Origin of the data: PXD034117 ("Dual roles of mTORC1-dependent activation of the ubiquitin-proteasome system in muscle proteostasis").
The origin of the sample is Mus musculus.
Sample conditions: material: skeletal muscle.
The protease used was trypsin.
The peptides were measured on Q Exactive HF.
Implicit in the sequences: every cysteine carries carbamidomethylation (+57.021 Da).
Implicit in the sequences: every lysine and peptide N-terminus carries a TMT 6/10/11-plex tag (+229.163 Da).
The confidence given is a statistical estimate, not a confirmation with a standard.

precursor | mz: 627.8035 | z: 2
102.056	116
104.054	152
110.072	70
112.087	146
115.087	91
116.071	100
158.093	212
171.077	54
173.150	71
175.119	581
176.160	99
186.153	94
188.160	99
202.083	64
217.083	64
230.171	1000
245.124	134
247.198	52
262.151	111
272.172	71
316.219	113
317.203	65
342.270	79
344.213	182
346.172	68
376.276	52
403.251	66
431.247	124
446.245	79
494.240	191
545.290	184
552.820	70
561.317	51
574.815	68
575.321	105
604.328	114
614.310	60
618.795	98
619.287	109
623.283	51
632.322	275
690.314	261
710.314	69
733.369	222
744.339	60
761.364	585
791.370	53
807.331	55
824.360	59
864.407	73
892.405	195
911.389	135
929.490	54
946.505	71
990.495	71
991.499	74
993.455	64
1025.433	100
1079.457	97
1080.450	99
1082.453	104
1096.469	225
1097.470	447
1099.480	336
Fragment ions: y1 +R 175.119, y2 +S 262.151, y4 +MT 494.240, y5 +E 623.283, y6 +S 710.314, y7 +N 824.360, y8 +S 911.389, b1 +N 344.213, b2 +S 431.247, b3 +N 545.290, b4 +S 632.322, b5 +E 761.364, b6 +M 892.405, b7 +T 993.455, y1-NH3 158.093, y2-NH3 245.124, y3-NH3 346.172, y7-NH3 807.331, b4-H2O 614.310, b5-NH3 744.339, a1 316.219, a2 403.251, a4 604.328, a5 733.369, a6 864.407, precursor-H2O^2+ 618.795, precursor-NH3^2+ 619.287, int. SN 202.083, int. SE 217.083, imm E 102.056, imm M 104.054, imm R-NH3 112.087, tag ion 230.171
Sequences that fit:
* NSNSEMTSR	secure, 99%
Modifications: only the fixed ones; Monoisotopic mass: 1253.5873 Da; Precursor error: +4.1 ppm; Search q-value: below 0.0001; Order taken from the database: none